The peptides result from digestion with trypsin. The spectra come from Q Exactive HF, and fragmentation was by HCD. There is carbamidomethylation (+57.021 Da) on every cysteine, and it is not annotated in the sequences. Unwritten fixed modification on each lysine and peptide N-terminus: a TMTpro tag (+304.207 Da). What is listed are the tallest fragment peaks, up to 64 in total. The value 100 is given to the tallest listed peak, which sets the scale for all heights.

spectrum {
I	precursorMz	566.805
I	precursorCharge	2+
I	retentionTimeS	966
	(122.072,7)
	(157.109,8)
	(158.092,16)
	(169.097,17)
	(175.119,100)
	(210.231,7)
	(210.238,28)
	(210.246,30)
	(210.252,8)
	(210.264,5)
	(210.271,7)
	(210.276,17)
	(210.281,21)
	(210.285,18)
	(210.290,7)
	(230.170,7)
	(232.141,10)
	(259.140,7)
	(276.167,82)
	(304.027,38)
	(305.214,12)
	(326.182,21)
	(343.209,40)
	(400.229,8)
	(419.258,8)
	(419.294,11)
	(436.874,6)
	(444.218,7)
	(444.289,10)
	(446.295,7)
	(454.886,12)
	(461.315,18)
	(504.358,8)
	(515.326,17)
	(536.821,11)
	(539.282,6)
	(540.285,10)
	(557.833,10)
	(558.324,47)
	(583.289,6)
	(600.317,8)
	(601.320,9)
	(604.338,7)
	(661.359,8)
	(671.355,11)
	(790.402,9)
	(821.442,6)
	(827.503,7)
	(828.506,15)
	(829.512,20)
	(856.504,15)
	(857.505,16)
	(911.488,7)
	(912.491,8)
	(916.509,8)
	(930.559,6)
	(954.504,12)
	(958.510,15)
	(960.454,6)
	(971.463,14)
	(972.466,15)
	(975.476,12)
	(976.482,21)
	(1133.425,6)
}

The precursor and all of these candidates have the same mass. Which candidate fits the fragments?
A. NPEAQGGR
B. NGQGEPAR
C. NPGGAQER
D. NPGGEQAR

B fits best. Counting the matched b and y ions gives 4 for A, 6 for B, 3 for C and 3 for D.

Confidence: probable, 95%
Peak assignments: 175.119: y1+ +R | 343.209: y3+ +PA | 419.258: b1+ +N | 604.338: b3+ +GQ | 661.359: b4+ +G | 790.402: b5+ +E | 157.109: y1-H2O+ | 158.092: y1-NH3+ | 326.182: y3-NH3+ | 305.214: cleaved tag